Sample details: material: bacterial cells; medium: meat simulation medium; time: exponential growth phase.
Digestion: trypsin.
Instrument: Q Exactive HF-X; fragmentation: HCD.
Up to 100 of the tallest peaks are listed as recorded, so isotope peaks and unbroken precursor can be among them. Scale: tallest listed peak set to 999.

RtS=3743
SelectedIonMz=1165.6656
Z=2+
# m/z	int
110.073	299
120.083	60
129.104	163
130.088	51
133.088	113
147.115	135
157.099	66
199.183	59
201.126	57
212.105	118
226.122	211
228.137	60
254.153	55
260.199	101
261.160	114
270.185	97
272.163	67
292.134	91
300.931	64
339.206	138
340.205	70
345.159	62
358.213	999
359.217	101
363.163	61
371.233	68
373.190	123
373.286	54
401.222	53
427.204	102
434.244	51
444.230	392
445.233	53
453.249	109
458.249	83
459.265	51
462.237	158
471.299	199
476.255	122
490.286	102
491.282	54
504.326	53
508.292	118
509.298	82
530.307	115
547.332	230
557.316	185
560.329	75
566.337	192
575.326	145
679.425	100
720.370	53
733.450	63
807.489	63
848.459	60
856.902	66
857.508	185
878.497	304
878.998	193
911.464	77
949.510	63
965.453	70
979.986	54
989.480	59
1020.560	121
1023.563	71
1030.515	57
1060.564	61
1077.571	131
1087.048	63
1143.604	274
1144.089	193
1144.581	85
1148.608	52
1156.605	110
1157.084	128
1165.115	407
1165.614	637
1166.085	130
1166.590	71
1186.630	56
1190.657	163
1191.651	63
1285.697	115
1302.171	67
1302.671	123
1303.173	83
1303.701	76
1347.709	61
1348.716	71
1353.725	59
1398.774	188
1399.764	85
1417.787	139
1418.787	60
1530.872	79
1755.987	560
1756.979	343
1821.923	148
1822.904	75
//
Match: ALSFGVPQINIIQTDYVIPNK (prob. 0.65) / AISFGVPQINIIQTDYVIPNK (prob. 0.25)
The I/L forms fit the peaks equally well.
Assigned peaks for the leading candidate: y1 = 147.115, y2 = 261.160, y3 = 358.213, y4 = 471.299, y7 = 848.459, y8 = 949.510, y9 = 1077.571, y10 = 1190.657, y12 = 1417.787, y13 = 1530.872, y15 = 1755.987, y15^2 = 878.497, b3 = 272.163, b5 = 476.255, b6 = 575.326, y1-H2O = 129.104, y1-NH3 = 130.088, y3-H2O = 340.205, b3-H2O = 254.153, b4-H2O = 401.222, b5-H2O = 458.249, b6-H2O = 557.316, a6 = 547.332, internal SFG = 292.134, internal PQI = 339.206, internal PQIN = 453.249, internal PQINI = 566.337, internal PQINII = 679.425, imm(F) = 120.083, y3 iso1 = 359.217, y15^2 iso1 = 878.998, y10 iso1 = 1191.651, y12 iso1 = 1418.787, y15 iso1 = 1756.979